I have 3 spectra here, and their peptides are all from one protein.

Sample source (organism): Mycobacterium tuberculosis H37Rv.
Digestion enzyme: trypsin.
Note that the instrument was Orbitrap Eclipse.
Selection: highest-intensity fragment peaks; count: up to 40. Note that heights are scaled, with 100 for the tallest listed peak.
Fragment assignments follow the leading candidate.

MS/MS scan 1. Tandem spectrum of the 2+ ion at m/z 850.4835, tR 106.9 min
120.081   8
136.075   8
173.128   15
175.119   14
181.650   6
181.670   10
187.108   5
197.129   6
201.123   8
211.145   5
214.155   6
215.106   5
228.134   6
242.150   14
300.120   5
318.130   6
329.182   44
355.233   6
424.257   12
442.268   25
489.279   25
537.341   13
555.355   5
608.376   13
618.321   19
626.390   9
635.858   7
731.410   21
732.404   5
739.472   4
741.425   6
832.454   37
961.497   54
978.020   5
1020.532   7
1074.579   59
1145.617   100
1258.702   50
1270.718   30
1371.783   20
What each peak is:
* 175.12 = y1
* 489.28 = y4
* 618.32 = y5
* 731.41 = y6
* 832.45 = y7
* 961.50 = y8
* 1074.58 = y9
* 1145.62 = y10
* 1258.70 = y11
* 1371.78 = y12
* 201.12 = b2
* 329.18 = b3
* 442.27 = b4
* 555.36 = b5
* 626.39 = b6
* 739.47 = b7
* 741.43 = y13-H2O^2
* 424.26 = b4-H2O
* 537.34 = b5-H2O
* 608.38 = b6-H2O
* 173.13 = a2
* 187.11 = SV internal
* 214.16 = QL-CO internal
* 228.13 = VQ internal
* 242.15 = QL internal
* 355.23 = QLL internal
Putative IDs:
1. TVQLLALETLESVQR (high)

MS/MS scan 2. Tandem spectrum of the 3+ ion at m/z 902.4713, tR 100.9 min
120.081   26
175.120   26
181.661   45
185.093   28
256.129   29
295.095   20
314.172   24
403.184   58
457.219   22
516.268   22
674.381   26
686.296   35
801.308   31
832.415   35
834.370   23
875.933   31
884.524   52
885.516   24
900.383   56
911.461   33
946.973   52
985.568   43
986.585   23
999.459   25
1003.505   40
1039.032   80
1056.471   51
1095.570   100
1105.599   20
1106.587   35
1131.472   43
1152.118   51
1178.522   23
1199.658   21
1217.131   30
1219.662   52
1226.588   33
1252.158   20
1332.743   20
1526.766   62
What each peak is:
* 175.12 = y1
* 674.38 = y6
* 985.57 = y9
* 1199.66 = y11
* 1526.77 = y14
* 832.42 = y15^2
* 875.93 = y16^2
* 946.97 = y18^2
* 1003.51 = y19^2
* 1039.03 = y20^2
* 1095.57 = y21^2
* 1152.12 = y22^2
* 1252.16 = y24^2
* 403.18 = b4
* 516.27 = b5
* 884.52 = b9
* 911.46 = b18^2
* 185.09 = b2-H2O
* 256.13 = b3-H2O
* 314.17 = AEI internal
Putative IDs:
1. TTAEILALAASHPDDVDTPLEVTAVR (high)

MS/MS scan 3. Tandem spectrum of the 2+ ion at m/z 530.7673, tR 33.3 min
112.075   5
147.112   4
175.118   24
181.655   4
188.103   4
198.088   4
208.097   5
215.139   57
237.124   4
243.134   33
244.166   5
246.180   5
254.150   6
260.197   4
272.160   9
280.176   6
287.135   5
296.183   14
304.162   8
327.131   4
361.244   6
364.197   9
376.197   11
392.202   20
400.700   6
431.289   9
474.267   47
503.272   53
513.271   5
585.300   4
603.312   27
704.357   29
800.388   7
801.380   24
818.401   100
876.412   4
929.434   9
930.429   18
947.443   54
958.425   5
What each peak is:
* 175.12 = y1
* 304.16 = y2
* 474.27 = y4
* 603.31 = y5
* 704.36 = y6
* 818.40 = y7
* 947.44 = y8
* 243.13 = b2
* 287.14 = y2-NH3
* 585.30 = y5-H2O
* 800.39 = y7-H2O
* 801.38 = y7-NH3
* 400.70 = y7-H2O^2
* 929.43 = y8-H2O
* 215.14 = a2
Putative IDs:
1. IENTEGIER (high)

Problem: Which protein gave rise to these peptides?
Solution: Probable helicase HelZ (helZ, I6YCF3).

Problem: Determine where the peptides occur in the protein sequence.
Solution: TTAEILALAASHPDDVDTPLEVTAVR (478-503), TVQLLALETLESVQR (565-579), IENTEGIER (792-800).

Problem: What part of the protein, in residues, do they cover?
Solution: 50 of 1013 amino acid residues (5%).